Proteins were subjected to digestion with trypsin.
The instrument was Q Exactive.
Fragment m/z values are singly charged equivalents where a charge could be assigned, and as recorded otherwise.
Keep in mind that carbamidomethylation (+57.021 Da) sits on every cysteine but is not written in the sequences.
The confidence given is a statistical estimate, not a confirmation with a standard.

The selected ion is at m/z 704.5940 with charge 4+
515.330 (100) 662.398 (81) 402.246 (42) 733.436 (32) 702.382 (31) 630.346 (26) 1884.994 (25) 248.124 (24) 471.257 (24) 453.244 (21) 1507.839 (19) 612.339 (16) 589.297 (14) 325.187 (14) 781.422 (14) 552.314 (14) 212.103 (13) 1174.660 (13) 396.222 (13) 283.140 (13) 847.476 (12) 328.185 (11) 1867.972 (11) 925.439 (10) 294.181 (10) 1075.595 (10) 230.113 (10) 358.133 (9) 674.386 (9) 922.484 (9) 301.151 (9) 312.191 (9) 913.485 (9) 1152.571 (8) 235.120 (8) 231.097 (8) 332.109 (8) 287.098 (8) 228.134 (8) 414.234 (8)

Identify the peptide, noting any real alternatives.
  GDNAESDEITEFPHVVDLNAFLNIR (99%)

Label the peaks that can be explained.
* 228.134 = LN internal
* 231.097 = TE internal
* 235.120 = PH internal
* 287.098 = b3
* 328.185 = VDL internal
* 332.109 = ESD internal
* 358.133 = b4
* 402.246 = y3
* 515.330 = y4
* 662.398 = y5
* 733.436 = y6
* 847.476 = y7
* 1075.595 = y9
* 1174.660 = y10
* 1507.839 = y13
* 1867.972 = y16-NH3
* 1884.994 = y16

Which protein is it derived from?
ZP domain-containing protein (NEMVEDRAFT_v1g204835, A7S0C8), residues 200 to 224.